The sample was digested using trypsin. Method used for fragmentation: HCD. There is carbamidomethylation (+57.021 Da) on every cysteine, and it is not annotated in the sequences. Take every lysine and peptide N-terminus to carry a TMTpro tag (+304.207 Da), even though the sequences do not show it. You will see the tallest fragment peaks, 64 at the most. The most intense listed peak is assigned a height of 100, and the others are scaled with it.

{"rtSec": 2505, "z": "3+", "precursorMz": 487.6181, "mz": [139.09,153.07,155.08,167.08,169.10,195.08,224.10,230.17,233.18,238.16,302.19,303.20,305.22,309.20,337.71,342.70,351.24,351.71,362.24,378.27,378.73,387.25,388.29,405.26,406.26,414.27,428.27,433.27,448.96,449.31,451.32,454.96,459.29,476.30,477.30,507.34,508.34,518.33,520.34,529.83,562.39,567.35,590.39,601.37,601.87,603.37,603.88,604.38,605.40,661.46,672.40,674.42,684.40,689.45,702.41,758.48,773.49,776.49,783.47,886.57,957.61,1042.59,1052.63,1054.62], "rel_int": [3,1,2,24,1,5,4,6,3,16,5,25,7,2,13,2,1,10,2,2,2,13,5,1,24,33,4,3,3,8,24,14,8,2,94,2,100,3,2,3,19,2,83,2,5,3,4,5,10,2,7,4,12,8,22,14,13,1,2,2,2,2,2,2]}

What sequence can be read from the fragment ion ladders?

Precursor m/z 487.6181, charge 3+, neutral mass 1459.832 Da.

y ladder (C-terminus first), start = water + proton (19.018):
y1 451.32: +432.30 = K(+304.21)
y2 508.34: +57.02 = G
y3 605.40: +97.06 = P
Remainder from the last y ion to MH+: 855.44 = a gap (residues unknown)

In the b series, reading runs from the N-terminus and begins at a proton (1.007):
b1 406.26: +405.25 = T with the terminal +304.21
b2 477.30: +71.04 = A
b3 590.39: +113.09 = L/I
b4 689.45: +99.06 = V

From b 689.45, y 605.40 and the neutral mass: 167.00 = S(+79.97)

The peptide comes out as TALVS[+79.9663]PGK, calculated mass 1459.830 Da. Note that the steps do not separate L from I.

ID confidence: near certain, 99%
Annotated peaks: {"155.08": "int PG", "303.20": "y3++", "305.22": "cleaved tag", "337.71": "y4-H3PO4++", "378.27": "a1", "387.25": "y5-H3PO4++", "406.26": "b1", "449.31": "a2", "451.32": "y1", "454.96": "precursor-H3PO4+++", "459.29": "b2-H2O", "477.30": "b2", "508.34": "y2", "562.39": "a3", "590.39": "b3", "605.40": "y3", "661.46": "a4", "674.42": "y4-H3PO4", "689.45": "b4", "758.48": "b5-H3PO4", "773.49": "y5-H3PO4", "886.57": "y6-H3PO4", "957.61": "y7-H3PO4"}